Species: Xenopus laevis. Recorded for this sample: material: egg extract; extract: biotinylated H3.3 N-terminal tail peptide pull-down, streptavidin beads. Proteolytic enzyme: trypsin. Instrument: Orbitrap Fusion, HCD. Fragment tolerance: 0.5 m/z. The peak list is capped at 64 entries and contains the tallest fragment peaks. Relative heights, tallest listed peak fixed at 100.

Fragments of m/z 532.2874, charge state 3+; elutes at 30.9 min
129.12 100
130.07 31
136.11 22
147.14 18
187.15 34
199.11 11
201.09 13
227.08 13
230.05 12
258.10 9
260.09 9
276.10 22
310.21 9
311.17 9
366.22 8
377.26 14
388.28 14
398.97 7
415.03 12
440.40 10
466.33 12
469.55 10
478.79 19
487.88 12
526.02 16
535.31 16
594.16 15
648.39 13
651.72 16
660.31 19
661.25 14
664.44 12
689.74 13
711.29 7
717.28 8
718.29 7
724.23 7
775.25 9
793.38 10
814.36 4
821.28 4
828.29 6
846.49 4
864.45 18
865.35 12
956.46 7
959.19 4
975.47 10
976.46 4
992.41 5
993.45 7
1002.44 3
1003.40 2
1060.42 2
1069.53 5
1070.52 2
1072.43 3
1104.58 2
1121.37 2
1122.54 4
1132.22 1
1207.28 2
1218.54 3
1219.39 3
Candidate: FKTPEQAEEFKIK
Confidence: near certain, 99%
Modifications: none; Mass error: +0.1 ppm; Explained intensity: 46%; Organism: Xenopus laevis; Precursor neutral mass: 1593.840 Da; Order not fixed by the main ion series: F1-K2, P4-E5
Fragment assignments:
129.12: y1-H2O
147.14: y1
258.10: b2-H2O
260.09: y2
276.10: b2
366.22: b6++
377.26: b3
388.28: y3
466.33: b8++
487.88: y8-H2O++
535.31: y4
660.31: y11++
664.44: y5
793.38: y6
846.49: y7-H2O
864.45: y7
865.35: y7 isotope
975.47: y8-NH3
976.46: y8-NH3 isotope
992.41: y8
1060.42: b9
1104.58: y9-NH3
1218.54: y10
1219.39: y10 isotope